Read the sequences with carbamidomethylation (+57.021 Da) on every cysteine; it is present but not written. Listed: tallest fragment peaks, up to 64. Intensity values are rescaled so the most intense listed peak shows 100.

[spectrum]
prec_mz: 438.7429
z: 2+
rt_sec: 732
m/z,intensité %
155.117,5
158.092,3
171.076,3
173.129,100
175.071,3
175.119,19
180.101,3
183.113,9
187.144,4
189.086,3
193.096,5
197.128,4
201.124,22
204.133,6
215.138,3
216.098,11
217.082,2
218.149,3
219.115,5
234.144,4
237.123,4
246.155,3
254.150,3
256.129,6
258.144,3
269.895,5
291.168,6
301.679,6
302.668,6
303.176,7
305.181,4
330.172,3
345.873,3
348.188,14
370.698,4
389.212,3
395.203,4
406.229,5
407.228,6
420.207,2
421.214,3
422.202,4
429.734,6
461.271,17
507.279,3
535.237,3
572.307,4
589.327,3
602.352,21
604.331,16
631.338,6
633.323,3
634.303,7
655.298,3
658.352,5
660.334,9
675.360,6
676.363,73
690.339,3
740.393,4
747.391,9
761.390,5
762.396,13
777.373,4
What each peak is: 173.129 (a2), 676.363 (y7), 201.124 (b2), 461.271 (y5), 348.188 (y4), 216.098 (int SQ), 183.113 (b2-H2O), 291.168 (y3), 204.133 (y2), 429.734 (precursor-H2O^2+), 658.352 (y7-H2O), 572.307 (y6-NH3), 589.327 (y6), 258.144 (int LGS)
Best hit: TVSQLGSGK
Probability correct: 99%
Modified residues: none | Formula: C36H65N11O14 | Precursor mass error: +0.0 ppm | Matched intensity: 51% | Cleavages seen: 6 of 8 | Measured neutral mass: 875.471 Da

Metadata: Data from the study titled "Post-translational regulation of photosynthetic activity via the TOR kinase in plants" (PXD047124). Organism: Nicotiana benthamiana. Sample conditions: material: leaf; treatment: biotin labelling; time: 2 h; extract: streptavidin enrichment of biotinylated proteins. Proteolysis: trypsin. Peptides were fragmented with HCD and the spectra were recorded on Q Exactive.